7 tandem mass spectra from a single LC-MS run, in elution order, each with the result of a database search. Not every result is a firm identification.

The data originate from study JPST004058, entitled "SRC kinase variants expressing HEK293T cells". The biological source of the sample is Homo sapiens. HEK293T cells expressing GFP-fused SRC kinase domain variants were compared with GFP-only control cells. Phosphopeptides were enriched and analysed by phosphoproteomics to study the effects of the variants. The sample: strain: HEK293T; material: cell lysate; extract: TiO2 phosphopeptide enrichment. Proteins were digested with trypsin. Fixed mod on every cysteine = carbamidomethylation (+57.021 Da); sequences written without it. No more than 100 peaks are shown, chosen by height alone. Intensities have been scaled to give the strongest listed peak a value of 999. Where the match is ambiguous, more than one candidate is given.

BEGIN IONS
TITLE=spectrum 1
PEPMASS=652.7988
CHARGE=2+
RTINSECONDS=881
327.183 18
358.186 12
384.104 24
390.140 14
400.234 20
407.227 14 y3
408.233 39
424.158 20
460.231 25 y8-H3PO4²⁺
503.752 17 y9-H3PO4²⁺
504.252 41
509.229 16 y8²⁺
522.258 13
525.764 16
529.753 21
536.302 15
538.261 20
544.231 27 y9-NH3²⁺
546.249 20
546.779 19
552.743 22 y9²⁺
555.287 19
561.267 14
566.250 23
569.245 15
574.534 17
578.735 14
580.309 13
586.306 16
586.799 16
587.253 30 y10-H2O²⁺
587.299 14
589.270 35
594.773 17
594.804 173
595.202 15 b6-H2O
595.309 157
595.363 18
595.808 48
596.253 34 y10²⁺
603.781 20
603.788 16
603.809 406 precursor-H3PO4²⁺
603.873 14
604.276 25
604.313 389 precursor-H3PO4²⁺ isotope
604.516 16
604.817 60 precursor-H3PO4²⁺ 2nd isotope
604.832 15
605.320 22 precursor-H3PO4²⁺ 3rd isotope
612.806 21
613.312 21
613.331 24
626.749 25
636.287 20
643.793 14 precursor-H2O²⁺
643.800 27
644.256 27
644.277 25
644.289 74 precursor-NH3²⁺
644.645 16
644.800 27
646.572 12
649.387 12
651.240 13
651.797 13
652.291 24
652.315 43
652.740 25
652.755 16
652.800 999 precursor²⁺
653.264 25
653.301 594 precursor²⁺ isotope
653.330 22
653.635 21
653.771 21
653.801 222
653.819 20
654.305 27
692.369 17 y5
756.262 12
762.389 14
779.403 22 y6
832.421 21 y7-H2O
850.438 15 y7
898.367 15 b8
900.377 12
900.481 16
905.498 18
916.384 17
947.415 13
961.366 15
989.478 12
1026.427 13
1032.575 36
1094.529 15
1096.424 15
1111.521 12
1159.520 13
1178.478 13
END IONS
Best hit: LSSS[Phospho]ASREPYK
Estimated confidence: 0.95
Also possible: LSS[Phospho]SASREPYK (0.05)
Positional isomers that this scan does not fully resolve.
Protein match: YTH domain-containing protein 1 (YTHDC1, Q96MU7)
Protein's organism: Homo sapiens

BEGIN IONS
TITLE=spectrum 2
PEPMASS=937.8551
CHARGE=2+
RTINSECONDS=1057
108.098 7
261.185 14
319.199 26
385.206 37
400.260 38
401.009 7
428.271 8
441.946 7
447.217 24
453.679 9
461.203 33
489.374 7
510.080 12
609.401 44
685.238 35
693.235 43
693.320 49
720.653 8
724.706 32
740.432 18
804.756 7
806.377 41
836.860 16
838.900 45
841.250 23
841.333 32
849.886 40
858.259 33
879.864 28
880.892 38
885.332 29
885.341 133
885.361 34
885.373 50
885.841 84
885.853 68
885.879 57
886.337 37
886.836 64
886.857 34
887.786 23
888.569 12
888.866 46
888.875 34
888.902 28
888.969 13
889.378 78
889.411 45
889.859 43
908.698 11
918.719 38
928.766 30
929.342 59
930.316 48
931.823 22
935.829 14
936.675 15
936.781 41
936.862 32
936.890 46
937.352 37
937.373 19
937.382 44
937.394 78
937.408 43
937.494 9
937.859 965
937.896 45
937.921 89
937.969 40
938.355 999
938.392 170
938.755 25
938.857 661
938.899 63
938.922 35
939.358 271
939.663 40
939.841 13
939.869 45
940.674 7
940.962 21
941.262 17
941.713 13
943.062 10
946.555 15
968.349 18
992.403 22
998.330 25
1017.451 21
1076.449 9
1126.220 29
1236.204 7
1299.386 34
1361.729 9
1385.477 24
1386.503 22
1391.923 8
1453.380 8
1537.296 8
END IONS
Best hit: no peptide assigned

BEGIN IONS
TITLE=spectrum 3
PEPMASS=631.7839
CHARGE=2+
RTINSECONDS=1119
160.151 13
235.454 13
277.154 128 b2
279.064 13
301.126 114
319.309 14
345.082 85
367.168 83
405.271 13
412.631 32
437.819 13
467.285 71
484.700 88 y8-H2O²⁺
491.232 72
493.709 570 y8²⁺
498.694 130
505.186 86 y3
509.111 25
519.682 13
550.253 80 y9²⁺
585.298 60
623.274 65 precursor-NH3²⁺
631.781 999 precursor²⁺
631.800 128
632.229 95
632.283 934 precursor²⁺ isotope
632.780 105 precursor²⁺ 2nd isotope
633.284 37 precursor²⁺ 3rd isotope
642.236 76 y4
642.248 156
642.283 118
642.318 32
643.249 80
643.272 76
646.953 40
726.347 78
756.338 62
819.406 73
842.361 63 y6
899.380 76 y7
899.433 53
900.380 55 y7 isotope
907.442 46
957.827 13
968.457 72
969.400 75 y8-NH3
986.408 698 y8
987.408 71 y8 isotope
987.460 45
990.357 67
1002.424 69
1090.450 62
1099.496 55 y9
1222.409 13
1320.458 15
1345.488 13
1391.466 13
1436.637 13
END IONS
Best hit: YISGSIHY[Phospho]SR
Estimated confidence: 0.99
Also possible: n/a
Protein match: Beta-galactosidase (GLB1, P16278)
Protein's organism: Homo sapiens

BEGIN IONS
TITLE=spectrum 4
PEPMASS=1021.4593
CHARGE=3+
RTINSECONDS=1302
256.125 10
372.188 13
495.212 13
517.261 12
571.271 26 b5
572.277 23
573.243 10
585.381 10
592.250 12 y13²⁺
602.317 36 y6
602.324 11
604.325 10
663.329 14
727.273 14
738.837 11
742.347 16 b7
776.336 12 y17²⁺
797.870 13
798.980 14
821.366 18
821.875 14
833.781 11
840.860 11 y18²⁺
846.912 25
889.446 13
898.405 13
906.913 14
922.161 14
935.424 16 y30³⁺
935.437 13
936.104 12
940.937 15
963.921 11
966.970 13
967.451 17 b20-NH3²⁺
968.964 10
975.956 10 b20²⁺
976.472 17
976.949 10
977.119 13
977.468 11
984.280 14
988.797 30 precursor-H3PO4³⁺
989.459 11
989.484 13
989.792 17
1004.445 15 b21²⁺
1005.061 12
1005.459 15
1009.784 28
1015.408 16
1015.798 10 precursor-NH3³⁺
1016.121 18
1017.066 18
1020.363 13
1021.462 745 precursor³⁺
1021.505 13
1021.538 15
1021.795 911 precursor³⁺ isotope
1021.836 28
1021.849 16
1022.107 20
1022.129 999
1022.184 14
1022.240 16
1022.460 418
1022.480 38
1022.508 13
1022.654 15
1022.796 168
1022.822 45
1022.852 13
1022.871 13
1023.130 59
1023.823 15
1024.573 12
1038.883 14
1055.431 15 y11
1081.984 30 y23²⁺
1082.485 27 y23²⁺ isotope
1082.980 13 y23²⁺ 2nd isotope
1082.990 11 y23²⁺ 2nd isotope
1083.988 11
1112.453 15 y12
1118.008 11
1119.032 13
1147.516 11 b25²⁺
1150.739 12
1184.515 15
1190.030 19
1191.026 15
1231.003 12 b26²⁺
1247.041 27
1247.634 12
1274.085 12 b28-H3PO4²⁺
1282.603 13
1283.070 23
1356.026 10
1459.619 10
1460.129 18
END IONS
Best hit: EELQANGSAPAADKEEPAAAGSGAAS[Phospho]PSAAEK
Estimated confidence: 0.98
Also possible: n/a
Protein match: Myristoylated alanine-rich C-kinase substrate (MARCKS, P29966)
Protein's organism: Homo sapiens

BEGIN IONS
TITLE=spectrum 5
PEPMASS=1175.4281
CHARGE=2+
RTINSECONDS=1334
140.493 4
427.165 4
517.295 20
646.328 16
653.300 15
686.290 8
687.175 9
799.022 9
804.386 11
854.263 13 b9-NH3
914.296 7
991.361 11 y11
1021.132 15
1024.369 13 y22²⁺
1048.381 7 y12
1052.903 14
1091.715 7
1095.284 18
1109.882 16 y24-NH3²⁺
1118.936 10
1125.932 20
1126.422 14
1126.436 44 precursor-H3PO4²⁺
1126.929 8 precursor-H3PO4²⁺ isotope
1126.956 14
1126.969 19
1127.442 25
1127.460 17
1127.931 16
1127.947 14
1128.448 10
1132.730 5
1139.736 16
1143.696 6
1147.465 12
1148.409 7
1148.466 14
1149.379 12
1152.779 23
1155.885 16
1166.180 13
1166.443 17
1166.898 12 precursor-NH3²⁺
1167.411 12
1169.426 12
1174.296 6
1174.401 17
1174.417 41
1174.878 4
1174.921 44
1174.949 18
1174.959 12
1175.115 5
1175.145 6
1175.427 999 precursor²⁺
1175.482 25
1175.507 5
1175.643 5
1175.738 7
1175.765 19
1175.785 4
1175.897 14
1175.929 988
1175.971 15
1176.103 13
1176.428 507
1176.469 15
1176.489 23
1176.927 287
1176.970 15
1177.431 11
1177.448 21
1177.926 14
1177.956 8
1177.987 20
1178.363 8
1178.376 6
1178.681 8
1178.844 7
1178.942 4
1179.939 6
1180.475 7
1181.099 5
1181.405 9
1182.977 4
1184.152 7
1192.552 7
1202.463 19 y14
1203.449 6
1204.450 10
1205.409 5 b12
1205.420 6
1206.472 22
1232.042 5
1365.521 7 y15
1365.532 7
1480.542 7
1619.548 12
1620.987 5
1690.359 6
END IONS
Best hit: NMGGPY[Phospho]GGGNYGPGGSGGSGGY[Phospho]GGR
Estimated confidence: 0.85
Also possible: n/a
Protein match: Heterogeneous nuclear ribonucleoproteins A2/B1 (HNRNPA2B1, P22626)
Protein's organism: Homo sapiens

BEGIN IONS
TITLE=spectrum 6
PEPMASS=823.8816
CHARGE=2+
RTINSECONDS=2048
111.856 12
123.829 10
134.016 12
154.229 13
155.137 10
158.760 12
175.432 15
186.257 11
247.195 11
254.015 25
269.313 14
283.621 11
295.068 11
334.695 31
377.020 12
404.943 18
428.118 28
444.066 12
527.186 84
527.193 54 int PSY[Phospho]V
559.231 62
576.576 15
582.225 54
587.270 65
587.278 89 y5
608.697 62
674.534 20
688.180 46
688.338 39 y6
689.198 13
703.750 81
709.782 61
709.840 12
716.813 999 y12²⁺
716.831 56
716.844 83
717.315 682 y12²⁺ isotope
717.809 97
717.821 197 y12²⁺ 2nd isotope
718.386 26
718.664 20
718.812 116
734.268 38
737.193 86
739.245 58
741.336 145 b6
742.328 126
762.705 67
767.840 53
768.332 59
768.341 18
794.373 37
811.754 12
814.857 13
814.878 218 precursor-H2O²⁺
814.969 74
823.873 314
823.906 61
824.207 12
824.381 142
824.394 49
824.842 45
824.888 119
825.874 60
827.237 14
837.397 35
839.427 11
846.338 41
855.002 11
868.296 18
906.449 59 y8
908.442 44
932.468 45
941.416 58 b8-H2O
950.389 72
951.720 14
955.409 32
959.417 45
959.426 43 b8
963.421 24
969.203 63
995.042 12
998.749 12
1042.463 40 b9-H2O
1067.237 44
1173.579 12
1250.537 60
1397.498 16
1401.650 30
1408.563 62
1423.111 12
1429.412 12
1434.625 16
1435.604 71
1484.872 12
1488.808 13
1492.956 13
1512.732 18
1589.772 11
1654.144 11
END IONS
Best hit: ITPSY[Phospho]VAFTPEGER
Estimated confidence: 0.90
Also possible: n/a
Protein match: Endoplasmic reticulum chaperone BiP (HSPA5, P11021)
Protein's organism: Homo sapiens

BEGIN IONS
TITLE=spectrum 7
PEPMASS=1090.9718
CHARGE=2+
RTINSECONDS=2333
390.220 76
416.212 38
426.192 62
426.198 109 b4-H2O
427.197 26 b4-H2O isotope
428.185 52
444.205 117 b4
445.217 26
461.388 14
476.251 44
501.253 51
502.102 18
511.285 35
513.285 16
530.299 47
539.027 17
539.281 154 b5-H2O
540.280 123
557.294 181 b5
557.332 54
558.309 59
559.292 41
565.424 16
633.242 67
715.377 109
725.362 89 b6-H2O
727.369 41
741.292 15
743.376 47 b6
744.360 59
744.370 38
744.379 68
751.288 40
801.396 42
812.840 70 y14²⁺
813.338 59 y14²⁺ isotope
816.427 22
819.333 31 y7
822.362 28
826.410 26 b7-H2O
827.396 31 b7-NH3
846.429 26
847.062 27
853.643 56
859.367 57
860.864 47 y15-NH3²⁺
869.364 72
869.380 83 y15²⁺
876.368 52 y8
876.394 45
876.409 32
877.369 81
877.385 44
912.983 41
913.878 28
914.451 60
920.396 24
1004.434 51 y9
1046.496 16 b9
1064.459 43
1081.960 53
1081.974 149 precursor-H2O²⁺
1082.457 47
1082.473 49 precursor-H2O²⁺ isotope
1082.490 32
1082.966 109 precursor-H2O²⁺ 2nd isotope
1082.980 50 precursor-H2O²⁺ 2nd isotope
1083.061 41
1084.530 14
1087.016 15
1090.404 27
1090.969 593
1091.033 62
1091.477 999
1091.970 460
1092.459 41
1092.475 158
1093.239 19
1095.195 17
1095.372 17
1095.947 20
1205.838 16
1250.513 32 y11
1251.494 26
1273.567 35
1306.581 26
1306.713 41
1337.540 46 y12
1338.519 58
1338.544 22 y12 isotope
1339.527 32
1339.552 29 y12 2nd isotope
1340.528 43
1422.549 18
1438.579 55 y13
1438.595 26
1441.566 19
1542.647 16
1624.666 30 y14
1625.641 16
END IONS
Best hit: DNLTLWTSDMQGDGEEQNK
Estimated confidence: 0.99
Also possible: n/a
Protein match: 14-3-3 protein epsilon (YWHAE, P62258)
Protein's organism: Homo sapiens